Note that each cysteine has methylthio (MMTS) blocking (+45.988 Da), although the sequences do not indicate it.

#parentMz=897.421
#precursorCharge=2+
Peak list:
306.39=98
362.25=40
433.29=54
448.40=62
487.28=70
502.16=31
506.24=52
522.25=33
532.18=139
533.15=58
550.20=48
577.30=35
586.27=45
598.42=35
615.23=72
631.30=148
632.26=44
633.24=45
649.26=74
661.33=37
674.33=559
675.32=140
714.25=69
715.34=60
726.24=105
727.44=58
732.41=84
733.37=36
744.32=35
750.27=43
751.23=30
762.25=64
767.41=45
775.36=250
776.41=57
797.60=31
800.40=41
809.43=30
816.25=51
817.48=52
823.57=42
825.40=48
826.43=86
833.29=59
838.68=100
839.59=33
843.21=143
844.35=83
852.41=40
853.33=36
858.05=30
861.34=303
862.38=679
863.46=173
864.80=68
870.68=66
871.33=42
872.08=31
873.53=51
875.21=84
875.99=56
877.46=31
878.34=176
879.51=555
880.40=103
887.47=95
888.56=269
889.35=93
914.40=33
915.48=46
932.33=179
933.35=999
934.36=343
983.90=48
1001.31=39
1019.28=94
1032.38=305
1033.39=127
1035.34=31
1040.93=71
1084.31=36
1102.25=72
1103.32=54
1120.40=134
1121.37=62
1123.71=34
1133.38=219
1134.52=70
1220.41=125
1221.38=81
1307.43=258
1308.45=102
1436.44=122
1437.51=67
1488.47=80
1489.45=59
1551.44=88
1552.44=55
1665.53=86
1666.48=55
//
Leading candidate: KNDESSTVASTPAAEMR
How sure: 0.99
Modified residues: none; Calculated mass: 1792.8261 Da; Protein: Succinyl-CoA:3-ketoacid-coenzyme A transferase (BEMITA_LOCUS3301, A0A9P0EY05); Location: 312-328; Precursor neutral mass: 1792.827 Da; Stretches of unproven order: A14-E15, M16-R17
Ion assignments: 506.24 -> y(4)+, 577.30 -> y(5)+, 674.33 -> y(6)+, 775.36 -> y(7)+, 862.38 -> y(8)+, 933.35 -> y(9)+, 1032.38 -> y(10)+, 1133.38 -> y(11)+, 1220.41 -> y(12)+, 1307.43 -> y(13)+, 1436.44 -> y(14)+, 1551.44 -> y(15)+, 1665.53 -> y(16)+, 487.28 -> b(4)+, 661.33 -> b(6)+, 762.25 -> b(7)+, 861.34 -> b(8)+, 932.33 -> b(9)+, 1019.28 -> b(10)+, 1120.40 -> b(11)+, 1488.47 -> b(15)+, 744.32 -> b(7)-H2O+, 843.21 -> b(8)-H2O+, 914.40 -> b(9)-H2O+, 1001.31 -> b(10)-H2O+, 633.24 -> a(6)+, 888.56 -> parent-H2O++, 675.32 -> y(6)+ isotope, 844.35 -> b(8)-H2O+ isotope, 863.46 -> y(8)+ isotope, 934.36 -> y(9)+ isotope, 1033.39 -> y(10)+ isotope, 1121.37 -> b(11)+ isotope, 1134.52 -> y(11)+ isotope, 1221.38 -> y(12)+ isotope, 1308.45 -> y(13)+ isotope, 1437.51 -> y(14)+ isotope, 1489.45 -> b(15)+ isotope, 1552.44 -> y(15)+ isotope, 1666.48 -> y(16)+ isotope

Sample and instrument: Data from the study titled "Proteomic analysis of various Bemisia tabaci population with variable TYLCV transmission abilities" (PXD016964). The sample material stems from Bemisia tabaci. Proteolysis was carried out with trypsin. For these measurements the instrument was LTQ Orbitrap Velos. Expect fragment mass errors of up to 0.5 m/z.